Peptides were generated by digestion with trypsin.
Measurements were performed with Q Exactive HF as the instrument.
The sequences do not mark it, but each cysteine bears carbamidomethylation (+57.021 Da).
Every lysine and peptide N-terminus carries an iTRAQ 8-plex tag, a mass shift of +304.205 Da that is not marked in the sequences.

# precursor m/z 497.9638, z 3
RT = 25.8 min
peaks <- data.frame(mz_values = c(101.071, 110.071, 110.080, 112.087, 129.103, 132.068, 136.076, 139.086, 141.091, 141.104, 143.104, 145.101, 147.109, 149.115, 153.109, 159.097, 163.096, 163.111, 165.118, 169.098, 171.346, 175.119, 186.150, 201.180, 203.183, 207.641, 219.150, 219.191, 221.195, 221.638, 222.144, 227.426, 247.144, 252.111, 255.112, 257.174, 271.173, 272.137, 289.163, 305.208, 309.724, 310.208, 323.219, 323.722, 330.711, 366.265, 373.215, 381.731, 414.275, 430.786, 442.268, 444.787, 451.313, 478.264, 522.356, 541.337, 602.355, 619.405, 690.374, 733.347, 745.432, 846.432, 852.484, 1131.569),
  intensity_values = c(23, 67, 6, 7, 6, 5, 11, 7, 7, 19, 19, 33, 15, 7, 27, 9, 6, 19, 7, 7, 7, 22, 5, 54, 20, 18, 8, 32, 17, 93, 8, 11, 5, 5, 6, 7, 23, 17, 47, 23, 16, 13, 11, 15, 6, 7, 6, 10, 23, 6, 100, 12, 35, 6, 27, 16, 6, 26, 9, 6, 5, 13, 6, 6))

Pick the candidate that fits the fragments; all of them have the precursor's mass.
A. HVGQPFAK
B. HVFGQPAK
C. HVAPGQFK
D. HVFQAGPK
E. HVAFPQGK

Option B, HVFGQPAK.

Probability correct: 0.95
Ion assignments: {"b1": 442.268, "b1 2+": 221.638, "Imm-H": 110.071, "y1": 451.313, "y2": 522.356, "y3": 619.405, "b2 2+": 271.173, "a1": 414.275, "Imm-Q": 101.071, "b2": 541.337, "y3 2+": 310.208, "b4 2+": 373.215, "b4": 745.432}